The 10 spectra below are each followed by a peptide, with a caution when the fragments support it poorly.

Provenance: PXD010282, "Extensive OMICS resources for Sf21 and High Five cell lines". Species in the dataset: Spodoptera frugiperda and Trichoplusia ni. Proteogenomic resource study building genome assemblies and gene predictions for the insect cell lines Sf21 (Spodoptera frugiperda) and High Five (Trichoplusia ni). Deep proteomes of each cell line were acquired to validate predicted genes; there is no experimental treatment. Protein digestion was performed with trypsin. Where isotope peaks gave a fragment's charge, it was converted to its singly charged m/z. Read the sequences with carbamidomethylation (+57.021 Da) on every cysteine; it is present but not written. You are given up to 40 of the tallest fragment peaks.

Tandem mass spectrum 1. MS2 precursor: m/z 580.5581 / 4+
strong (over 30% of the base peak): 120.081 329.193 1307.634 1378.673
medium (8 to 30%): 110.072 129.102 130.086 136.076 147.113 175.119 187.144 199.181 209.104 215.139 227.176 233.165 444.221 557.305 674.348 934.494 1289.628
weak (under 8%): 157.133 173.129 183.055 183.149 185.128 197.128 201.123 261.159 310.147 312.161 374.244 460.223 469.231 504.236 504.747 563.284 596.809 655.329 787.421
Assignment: AHTYLVHDALADAVATIIDPGR
Assignment confidence: high, 99%
Formula: C103H163N29O32
Calculated monoisotopic mass: 2318.2019 Da
Error: +0.6 ppm
Explained intensity: 72%
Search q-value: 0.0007
Protein match: non-specific serine/threonine protein kinase (LOC118280564, A0A9R0DXX9)
Neutral mass: 2318.203 Da
Order not fixed by the main ion series: A1-H2, Y4-D8, L10-A11, V14-I17, P20-G21
Ion assignments:
immonium H: 110.072
immonium Y: 136.076
internal AL-CO: 157.133
y1: 175.119
internal AL: 185.128
internal TI-CO: 187.144
internal TI-H2O: 197.128
internal II-CO: 199.181
b2: 209.104
internal TI: 215.139
internal II: 227.176
b3: 310.147
y3-NH3: 312.161
y3: 329.193
y4: 444.221
b13 3+: 460.223
b8 2+: 469.231
b9 2+: 504.747
y5: 557.305
b11 2+: 596.809
b12-H2O: 1289.628
b12: 1307.634
b13: 1378.673

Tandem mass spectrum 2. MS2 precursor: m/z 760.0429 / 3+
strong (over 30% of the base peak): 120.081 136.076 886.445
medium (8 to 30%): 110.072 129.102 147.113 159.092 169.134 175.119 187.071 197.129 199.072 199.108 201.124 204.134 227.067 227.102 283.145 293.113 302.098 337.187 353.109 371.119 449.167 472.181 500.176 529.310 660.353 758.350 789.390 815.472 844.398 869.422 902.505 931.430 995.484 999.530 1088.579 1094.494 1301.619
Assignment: IGPSIGVGGFGEIYSACDHTLK
Assignment confidence: very low, 30%
Not ruled out: IGPSIGVGGFGEIYSACDHTIK (very low, 30%); something unlisted (low, 40%)
Neutral mass: 2277.107 Da
Ion assignments, taking the likeliest candidate:
immonium H: 110.072
immonium F: 120.081
y1-H2O: 129.102
immonium Y: 136.076
y1: 147.113
b4-H2O: 337.187
y7: 844.398
y8: 931.430
y9: 1094.494

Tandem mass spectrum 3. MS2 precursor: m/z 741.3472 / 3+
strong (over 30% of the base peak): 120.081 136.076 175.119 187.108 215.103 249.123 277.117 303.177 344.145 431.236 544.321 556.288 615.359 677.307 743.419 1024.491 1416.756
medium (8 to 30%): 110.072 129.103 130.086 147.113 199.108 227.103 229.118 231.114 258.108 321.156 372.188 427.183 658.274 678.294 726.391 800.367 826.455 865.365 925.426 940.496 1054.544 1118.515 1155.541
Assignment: EFIDNGGAGATSNNMQALQQR
Assignment confidence: medium, 75%
Not ruled out: EFIDNGGAGATANNM(ox)QALQQR (very low, 10%)
Neutral mass: 2221.020 Da
Ion assignments, taking the likeliest candidate:
immonium F: 120.081
y1: 175.119
internal ID: 229.118
a2: 249.123
b2: 277.117
y2: 303.177
b3-H2O: 372.188
y3: 431.236
y4: 544.321
y5: 615.359
y6-NH3: 726.391
y6: 743.419

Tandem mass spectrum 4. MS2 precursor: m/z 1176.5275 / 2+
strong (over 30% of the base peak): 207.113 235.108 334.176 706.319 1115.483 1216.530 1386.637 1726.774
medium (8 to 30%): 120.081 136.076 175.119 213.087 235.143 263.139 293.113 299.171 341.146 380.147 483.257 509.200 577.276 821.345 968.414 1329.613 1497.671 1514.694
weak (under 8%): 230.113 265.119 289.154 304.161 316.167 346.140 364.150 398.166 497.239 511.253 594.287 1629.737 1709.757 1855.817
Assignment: SFVYEPDQGLTFFDECIER
Assignment confidence: high, 99%
Formula: C106H150N24O35S
Calculated monoisotopic mass: 2351.0416 Da
Error: -0.5 ppm
Explained intensity: 91%
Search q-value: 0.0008
Neutral mass: 2351.040 Da
Order not fixed by the main ion series: S1-F2, P6-D7, C16-I17
Ion assignments:
immonium F: 120.081
immonium Y: 136.076
y1: 175.119
a2: 207.113
internal PD: 213.087
b2: 235.108
internal VY-CO: 235.143
internal VY: 263.139
internal YE-CO: 265.119
internal YE: 293.113
internal QGL: 299.171
y2: 304.161
b3-H2O: 316.167
b3: 334.176
internal PDQ: 341.146
internal PDQG: 398.166
b4: 497.239
internal PDQGL: 511.253
y4: 577.276
y5: 706.319
y6: 821.345
y7: 968.414
y8: 1115.483
y9: 1216.530
y10: 1329.613
y11: 1386.637
y12-NH3: 1497.671
y12: 1514.694
y14-NH3: 1709.757
y14: 1726.774
y15: 1855.817

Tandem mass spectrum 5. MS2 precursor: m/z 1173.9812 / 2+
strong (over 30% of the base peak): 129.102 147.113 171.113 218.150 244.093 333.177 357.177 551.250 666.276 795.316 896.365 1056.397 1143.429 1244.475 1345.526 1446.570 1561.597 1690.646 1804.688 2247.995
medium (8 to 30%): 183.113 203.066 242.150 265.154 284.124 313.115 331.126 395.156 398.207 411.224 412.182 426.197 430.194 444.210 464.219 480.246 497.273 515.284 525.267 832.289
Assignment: LGADSVNEDTTTSCTEDSMDAK
Assignment confidence: high, 99%
Formula: C90H147N25O44S2
Calculated monoisotopic mass: 2345.9475 Da
Error: +0.1 ppm
Explained intensity: 79%
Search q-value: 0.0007
Neutral mass: 2345.948 Da
Order not fixed by the main ion series: L1-G2
Ion assignments:
y1-H2O: 129.102
y1: 147.113
b2: 171.113
internal DS: 203.066
y2: 218.150
b3: 242.150
internal NE: 244.093
internal GADS: 331.126
y3: 333.177
b4: 357.177
b5-H2O: 426.197
internal SVNE: 430.194
b5: 444.210
y4: 464.219
b6-H2O: 525.267
y5: 551.250
y6: 666.276
y7: 795.316
y8: 896.365
y9: 1056.397
y10: 1143.429
y11: 1244.475
y12: 1345.526
y13: 1446.570
y14: 1561.597
y15: 1690.646
y16: 1804.688

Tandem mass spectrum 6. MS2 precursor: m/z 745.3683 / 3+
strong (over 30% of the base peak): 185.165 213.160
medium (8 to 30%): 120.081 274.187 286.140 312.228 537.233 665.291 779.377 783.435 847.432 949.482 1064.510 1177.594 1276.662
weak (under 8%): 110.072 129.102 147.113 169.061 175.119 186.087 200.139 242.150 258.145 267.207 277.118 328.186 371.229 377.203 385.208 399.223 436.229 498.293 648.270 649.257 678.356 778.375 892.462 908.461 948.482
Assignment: NIAHLEFTFEGQPTLM(ox)DVR
Assignment confidence: fairly high, 90%
Formula: C99H152N26O31S
Calculated monoisotopic mass: 2233.0838 Da
Error: -0.3 ppm
Explained intensity: 16%
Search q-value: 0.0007
Neutral mass: 2233.083 Da
Order not fixed by the main ion series: N1-H4, L5-E6, F7-Q12, P13-D17
Ion assignments:
immonium H: 110.072
immonium F: 120.081
y1: 175.119
a2: 200.139
y2: 274.187
b4: 436.229
b6: 678.356
y7-CH4SO: 783.435
y7: 847.432
b8-H2O: 908.461

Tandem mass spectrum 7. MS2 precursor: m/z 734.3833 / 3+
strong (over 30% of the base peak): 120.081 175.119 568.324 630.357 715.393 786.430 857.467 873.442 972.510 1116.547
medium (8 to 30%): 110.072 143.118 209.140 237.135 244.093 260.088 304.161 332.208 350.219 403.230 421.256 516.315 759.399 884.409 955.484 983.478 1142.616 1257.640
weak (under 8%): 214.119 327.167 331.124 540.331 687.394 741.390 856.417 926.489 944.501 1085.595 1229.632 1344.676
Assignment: HVLAFFAASDGIVNENLVER
Assignment confidence: high, 99%
Formula: C99H153N27O30
Calculated monoisotopic mass: 2200.1277 Da
Error: +0.2 ppm
Explained intensity: 96%
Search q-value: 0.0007
Neutral mass: 2200.128 Da
Order not fixed by the main ion series: H1-V2
Ion assignments:
immonium H: 110.072
immonium F: 120.081
y1: 175.119
a2: 209.140
internal VN: 214.119
b2: 237.135
internal NE: 244.093
internal SDG: 260.088
y2: 304.161
internal ASDG: 331.124
b3-H2O: 332.208
b3: 350.219
y3: 403.230
b4: 421.256
y4: 516.315
a5: 540.331
b5: 568.324
y5: 630.357
a6: 687.394
b6: 715.393
y6-H2O: 741.390
y6: 759.399
b7: 786.430
y7-NH3: 856.417
b8: 857.467
y7: 873.442
b9-H2O: 926.489
b9: 944.501
y8-NH3: 955.484
y8: 972.510
y9: 1085.595
b11: 1116.547
y10: 1142.616
b12: 1229.632
y11: 1257.640
y12: 1344.676

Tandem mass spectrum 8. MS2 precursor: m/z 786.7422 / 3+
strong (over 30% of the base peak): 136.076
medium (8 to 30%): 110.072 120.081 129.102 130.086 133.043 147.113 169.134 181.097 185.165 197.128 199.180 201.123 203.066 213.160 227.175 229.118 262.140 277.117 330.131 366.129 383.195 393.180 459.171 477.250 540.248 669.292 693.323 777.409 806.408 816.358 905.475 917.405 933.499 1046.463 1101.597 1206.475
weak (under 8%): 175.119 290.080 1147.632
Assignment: VEDDVLITDKEPVVLTDACVK
Assignment confidence: fairly high, 90%
Formula: C102H172N24O37S
Calculated monoisotopic mass: 2357.2036 Da
Error: +0.5 ppm
Explained intensity: 34%
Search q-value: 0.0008
Neutral mass: 2357.205 Da
Order not fixed by the main ion series: V1-E2, V5-E11, P12-V13, T16-D17, A18-V20
Ion assignments:
y1-H2O: 129.102
y1-NH3: 130.086
immonium C(cam): 133.043
y1: 147.113
a2: 201.123
b2: 229.118
internal DDV: 330.131
b4: 459.171
y4: 477.250
y6: 693.323
y7: 806.408
y8: 905.475
y10: 1101.597

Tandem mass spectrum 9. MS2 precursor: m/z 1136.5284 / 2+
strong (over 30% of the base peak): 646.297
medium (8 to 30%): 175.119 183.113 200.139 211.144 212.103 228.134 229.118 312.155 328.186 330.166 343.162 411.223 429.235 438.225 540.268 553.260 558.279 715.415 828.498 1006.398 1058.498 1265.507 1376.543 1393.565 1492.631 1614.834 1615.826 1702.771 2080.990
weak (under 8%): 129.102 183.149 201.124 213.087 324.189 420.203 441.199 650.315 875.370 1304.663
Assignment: QVLDNPLVQQMMNDPENMR
Assignment confidence: high, 99%
Formula: C93H154N28O32S3
Calculated monoisotopic mass: 2271.0446 Da
Error: -1.0 ppm
Explained intensity: 62%
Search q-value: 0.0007
Neutral mass: 2271.042 Da
Order not fixed by the main ion series: Q1-V2, L3-N5, P6-L7, Q10-M12, N13-D14, P15-E16, N17-M18
Ion assignments:
y1: 175.119
internal PL-CO: 183.149
a2: 200.139
internal LD-CO: 201.124
internal PL: 211.144
internal NP: 212.103
internal DP: 213.087
b2: 228.134
internal LD: 229.118
b3-NH3: 324.189
internal VLD: 328.186
internal LDN: 343.162
y3: 420.203
b5-NH3: 553.260
y5: 646.297
b6-NH3: 650.315
y7: 875.370
y10: 1265.507
y11-NH3: 1376.543
y11: 1393.565
y12: 1492.631
y14: 1702.771

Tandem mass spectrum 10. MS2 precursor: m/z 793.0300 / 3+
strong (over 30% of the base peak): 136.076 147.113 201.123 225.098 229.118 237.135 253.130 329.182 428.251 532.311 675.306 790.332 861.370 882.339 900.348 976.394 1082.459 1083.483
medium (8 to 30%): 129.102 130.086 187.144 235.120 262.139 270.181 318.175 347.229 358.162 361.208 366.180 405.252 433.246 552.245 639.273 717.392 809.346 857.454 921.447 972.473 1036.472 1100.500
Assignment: VHEADSCTVTIQDGM(ox)NAGQTVK
Assignment confidence: high, 99%
Formula: C95H157N29O38S2
Calculated monoisotopic mass: 2376.0686 Da
Error: -0.2 ppm
Explained intensity: 39%
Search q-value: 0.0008
Protein match: Nitrilase and fragile histidine triad fusion protein NitFhit (LOC118280477, A0A9R0DJ56)
Neutral mass: 2376.068 Da
Order not fixed by the main ion series: V1-H2, A4-D5, C7-T8, V9-Q12, G14-M15, N16-A17, G18-Q19, T20-V21
Ion assignments:
y1-H2O: 129.102
y1-NH3: 130.086
y1: 147.113
b2: 237.135
internal QTV: 329.182
y3: 347.229
b3: 366.180
y5: 532.311
b5: 552.245
b6: 639.273
y7: 717.392
y9-CH4SO: 857.454
b8-H2O: 882.339
b8: 900.348
y9: 921.447
y10-CH4SO: 972.473
y10: 1036.472
b10-H2O: 1082.459